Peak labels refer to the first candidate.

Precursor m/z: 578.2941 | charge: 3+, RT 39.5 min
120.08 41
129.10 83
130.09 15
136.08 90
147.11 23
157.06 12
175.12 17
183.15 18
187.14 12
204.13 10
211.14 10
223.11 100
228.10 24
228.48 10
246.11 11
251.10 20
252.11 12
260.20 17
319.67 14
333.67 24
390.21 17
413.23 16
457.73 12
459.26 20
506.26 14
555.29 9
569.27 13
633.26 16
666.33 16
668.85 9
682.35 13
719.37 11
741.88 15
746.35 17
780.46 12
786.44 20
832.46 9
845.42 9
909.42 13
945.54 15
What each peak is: 147.11: y(1), 260.20: y(2), 786.44: y(7), 741.88: y(13)²⁺, 251.10: b(2), 129.10: y(1)-H2O, 130.09: y(1)-NH3, 223.11: a(2), 252.11: internal NH, 120.08: immonium F, 136.08: immonium Y
Peptide: SYFAINHNPDAKDLK
Estimated confidence: probable
Alternative assignments: none
Mods: none; Elemental formula: C78H117N21O24; Error: +1.4 ppm; Bonds covered: 4 of 14; Observed mass: 1731.860 Da

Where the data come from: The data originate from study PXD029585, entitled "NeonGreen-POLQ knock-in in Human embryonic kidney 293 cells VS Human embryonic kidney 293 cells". Sample organism: Homo sapiens. Recorded for this sample: strain: HEK-293T; material: nuclear extract; extract: mNeonGreen-Trap immunoprecipitation. Proteolysis was carried out with trypsin. The instrument in this experiment was Orbitrap Exploris 480; ions were fragmented by HCD.